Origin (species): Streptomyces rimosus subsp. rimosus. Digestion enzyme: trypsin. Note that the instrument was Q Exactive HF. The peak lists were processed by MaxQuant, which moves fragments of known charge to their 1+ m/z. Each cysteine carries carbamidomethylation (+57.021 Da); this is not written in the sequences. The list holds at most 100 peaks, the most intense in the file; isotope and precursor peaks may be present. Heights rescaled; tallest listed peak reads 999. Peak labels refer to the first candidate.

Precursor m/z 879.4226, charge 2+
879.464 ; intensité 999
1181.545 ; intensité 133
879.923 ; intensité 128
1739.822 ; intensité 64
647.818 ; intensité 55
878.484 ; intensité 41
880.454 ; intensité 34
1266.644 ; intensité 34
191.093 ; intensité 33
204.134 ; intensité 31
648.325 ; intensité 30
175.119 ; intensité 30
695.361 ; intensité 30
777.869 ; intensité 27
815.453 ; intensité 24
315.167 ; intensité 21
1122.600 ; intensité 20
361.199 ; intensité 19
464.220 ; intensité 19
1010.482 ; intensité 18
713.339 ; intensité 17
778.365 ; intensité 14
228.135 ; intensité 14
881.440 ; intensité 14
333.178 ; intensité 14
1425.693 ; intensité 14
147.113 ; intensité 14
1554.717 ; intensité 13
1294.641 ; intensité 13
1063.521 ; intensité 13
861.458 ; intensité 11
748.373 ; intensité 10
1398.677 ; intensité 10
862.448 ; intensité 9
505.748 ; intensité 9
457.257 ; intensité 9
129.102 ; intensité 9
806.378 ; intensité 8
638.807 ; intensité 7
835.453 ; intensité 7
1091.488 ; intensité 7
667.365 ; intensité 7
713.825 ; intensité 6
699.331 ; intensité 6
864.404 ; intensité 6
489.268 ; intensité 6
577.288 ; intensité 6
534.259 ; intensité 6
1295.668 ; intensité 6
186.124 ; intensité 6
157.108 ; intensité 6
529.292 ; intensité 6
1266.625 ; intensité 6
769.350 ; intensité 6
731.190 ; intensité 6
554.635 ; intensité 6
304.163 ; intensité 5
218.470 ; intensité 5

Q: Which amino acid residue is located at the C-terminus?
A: It is lysine (K).

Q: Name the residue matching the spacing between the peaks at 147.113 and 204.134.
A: That is a gap of 57.021, so it matches glycine (G) (residue mass 57.021).

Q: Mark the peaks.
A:
147.113 → y1 +K
204.134 → y2 +G
333.178 → y3 +E
464.220 → y4 +M
748.373 → y7 +GNL
457.257 → b4
695.361 → b6 +TH
881.440 → b7 +W
1010.482 → b8 +E
505.748 → b8^2
534.259 → b9^2 +G
1181.545 → b10 +N
1294.641 → b11 +L
647.818 → b11^2
1425.693 → b12 +M
713.339 → b12^2
1554.717 → b13 +E
777.869 → b13^2
806.378 → b14^2 +G
129.102 → y1-18
186.124 → y2-18
315.167 → y3-18
864.404 → b7-17
638.807 → b11-18^2
769.350 → b13-17^2
667.365 → a6
1266.644 → a11
228.135 → int NL
648.325 → b11^2 13C
778.365 → b13^2 13C

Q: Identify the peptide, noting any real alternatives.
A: RTAQTHWEGNLMEGK
Posterior probability: 0.99

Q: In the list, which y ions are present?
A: y1, y2, y3, y4 and y7.